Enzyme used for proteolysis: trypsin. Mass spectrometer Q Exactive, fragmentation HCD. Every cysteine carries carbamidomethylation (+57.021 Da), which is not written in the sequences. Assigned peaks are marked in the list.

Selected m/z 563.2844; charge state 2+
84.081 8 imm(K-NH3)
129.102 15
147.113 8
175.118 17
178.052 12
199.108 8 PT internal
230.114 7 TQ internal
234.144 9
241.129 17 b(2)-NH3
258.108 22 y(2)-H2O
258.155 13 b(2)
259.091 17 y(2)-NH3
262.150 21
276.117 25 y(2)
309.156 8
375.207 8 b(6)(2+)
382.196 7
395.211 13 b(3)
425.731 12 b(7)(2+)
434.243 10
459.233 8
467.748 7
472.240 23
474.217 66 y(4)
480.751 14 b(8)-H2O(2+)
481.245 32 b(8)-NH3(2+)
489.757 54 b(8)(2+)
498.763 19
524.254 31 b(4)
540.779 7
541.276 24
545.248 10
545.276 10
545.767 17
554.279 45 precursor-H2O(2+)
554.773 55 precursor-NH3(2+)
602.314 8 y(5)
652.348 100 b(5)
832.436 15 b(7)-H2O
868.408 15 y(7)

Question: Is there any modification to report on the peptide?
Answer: No, nothing to report.

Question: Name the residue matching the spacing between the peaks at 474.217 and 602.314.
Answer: The distance between the peaks is 128.097, which fits the residue mass of lysine (K), 128.095.

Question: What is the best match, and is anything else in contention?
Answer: {"TRHEKPTQE": 0.99}

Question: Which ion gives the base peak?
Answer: The ion observed at m/z 652.348 is b(5). It represents the first 5 residues (TRHEK), charge 1+.

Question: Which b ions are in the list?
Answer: b2, b3, b4, b5, b6, b7 and b8.